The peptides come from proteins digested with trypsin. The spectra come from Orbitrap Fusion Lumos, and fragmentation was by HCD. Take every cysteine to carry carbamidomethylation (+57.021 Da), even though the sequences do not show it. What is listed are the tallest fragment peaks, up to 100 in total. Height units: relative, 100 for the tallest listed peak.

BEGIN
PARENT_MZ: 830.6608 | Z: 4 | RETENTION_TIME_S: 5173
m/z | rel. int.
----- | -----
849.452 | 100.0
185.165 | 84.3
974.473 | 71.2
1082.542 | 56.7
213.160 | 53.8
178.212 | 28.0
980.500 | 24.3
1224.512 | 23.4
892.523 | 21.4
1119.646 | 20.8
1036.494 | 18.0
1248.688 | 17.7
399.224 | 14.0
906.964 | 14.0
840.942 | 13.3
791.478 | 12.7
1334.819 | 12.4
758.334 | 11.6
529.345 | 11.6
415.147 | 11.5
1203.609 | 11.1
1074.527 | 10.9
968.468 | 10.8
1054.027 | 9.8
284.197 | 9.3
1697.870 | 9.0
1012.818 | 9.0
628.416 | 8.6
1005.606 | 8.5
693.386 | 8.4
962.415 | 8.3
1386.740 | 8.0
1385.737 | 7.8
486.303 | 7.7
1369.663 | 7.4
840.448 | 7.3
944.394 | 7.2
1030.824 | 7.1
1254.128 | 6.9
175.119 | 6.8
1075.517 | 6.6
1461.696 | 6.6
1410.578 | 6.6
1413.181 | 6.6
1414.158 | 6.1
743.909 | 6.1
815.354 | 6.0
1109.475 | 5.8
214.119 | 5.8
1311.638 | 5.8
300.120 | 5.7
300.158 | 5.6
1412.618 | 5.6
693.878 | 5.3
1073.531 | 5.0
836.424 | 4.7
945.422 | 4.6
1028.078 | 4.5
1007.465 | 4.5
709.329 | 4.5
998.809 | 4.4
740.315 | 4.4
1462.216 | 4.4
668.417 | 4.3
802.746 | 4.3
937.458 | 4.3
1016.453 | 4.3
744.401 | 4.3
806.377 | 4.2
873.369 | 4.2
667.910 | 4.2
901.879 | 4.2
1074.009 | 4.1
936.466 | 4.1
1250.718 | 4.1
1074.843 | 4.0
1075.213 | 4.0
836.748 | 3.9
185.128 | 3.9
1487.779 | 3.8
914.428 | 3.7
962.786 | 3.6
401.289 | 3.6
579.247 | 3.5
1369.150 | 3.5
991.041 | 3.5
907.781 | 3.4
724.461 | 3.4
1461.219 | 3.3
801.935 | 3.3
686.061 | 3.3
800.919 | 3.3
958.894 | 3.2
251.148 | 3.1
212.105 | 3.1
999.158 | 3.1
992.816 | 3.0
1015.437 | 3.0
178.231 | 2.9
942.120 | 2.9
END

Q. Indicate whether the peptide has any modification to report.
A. The answer is yes: a diglycine remnant of ubiquitin on K10.

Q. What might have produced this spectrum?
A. VLADPSDDTK[+114.0429]GFFDPNTHENLTYVQLLR, 99%

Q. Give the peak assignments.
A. {"175.119": "y1", "185.128": "LA internal", "185.165": "a2", "212.105": "PN internal", "213.160": "b2", "284.197": "b3", "300.120": "DPS internal", "399.224": "b4", "401.289": "y3", "415.147": "DPSD internal", "529.345": "y4", "628.416": "y5", "693.386": "y11²⁺", "743.909": "y12²⁺", "758.334": "PSDDTK[+114.0429] internal", "791.478": "y6", "800.919": "y13²⁺", "802.746": "y19³⁺", "836.424": "y20³⁺", "840.448": "y14-H2O²⁺", "840.942": "y14-NH3²⁺", "849.452": "y14²⁺", "892.523": "y7", "906.964": "y15²⁺", "942.120": "y23³⁺", "974.473": "y24³⁺", "980.500": "y16²⁺", "1005.606": "y8", "1012.818": "y25³⁺", "1036.494": "y26³⁺", "1054.027": "y17²⁺", "1073.531": "y18-H2O²⁺", "1082.542": "y18²⁺", "1119.646": "y9", "1203.609": "y19²⁺", "1248.688": "y10", "1254.128": "y20²⁺", "1311.638": "y21²⁺", "1369.150": "y22²⁺", "1369.663": "y22²⁺ iso1", "1385.737": "y11", "1386.740": "y11 iso1", "1461.219": "y24²⁺", "1697.870": "y14"}

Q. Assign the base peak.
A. Identity of m/z 849.452: y14²⁺ - the last 14 residues (PNTHENLTYVQLLR), charge 2+.

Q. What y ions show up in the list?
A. y1, y3, y4, y5, y6, y7, y8, y9, y10, y11, y12, y13, y14, y15, y16, y17, y18, y19, y20, y21, y22, y23, y24, y25 and y26.

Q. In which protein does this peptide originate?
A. Epiplakin (EPPK1, P58107), residues 2375 to 2402.

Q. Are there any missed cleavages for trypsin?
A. There are none.